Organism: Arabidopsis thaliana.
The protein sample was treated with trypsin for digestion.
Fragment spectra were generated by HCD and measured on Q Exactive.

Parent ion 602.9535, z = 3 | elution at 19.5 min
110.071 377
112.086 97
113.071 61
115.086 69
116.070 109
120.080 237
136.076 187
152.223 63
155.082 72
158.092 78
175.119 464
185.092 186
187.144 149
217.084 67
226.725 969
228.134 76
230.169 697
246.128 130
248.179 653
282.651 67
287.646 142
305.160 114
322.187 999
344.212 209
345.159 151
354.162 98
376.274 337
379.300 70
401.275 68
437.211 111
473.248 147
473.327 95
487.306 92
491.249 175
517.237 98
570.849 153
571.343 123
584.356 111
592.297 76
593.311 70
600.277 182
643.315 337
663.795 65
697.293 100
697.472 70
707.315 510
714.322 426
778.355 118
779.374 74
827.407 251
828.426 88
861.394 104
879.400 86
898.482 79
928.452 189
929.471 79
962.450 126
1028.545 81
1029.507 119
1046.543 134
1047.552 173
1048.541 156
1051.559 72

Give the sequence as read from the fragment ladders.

The precursor sits at m/z 602.9535 with charge 3+, so the neutral mass is 1805.839 Da.

With water plus a proton (19.018) as the starting point, the y ladder from the C-terminus reads:
y1 175.119: +156.101 = R
y2 322.187: +147.068 = F
y3 437.211: +115.024 = D
y4 600.277: +163.066 = Y
y5 714.322: +114.045 = N
y6 827.407: +113.085 = L/I
y7 928.452: +101.045 = T
y8 1029.507: +101.055 = T
Difference between MH+ and the last y ion: 777.34 = a stretch that the mass alone does not identify

b ions in order from the N-terminus, measured from a proton (1.007):
b1 344.212: +343.205 = N with the terminal +229.16
b2 491.249: +147.037 = M(+15.99)
b3 592.297: +101.048 = T
b4 707.315: +115.018 = D
b5 778.355: +71.040 = A
b6 879.400: +101.045 = T

Sequence matched: (+229.16)-NM(+15.99)TDATTLNYDFR (theoretical mass 1805.846 Da). Telling L from I takes more than these masses.

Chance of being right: 0.99
Assigned peaks:
175.119: y(1)
322.187: y(2)
437.211: y(3)
600.277: y(4)
714.322: y(5)
827.407: y(6)
928.452: y(7)
1029.507: y(8)
344.212: b(1)
491.249: b(2)
592.297: b(3)
707.315: b(4)
778.355: b(5)
879.400: b(6)
158.092: y(1)-NH3
305.160: y(2)-NH3
697.293: y(5)-NH3
643.315: b(4)-CH4SO
861.394: b(6)-H2O
962.450: b(7)-H2O
217.084: int(TD)
228.134: int(LN)
112.086: imm(R-NH3)
120.080: imm(F)
136.076: imm(Y)
230.169: intact tag
929.471: y(7) isotope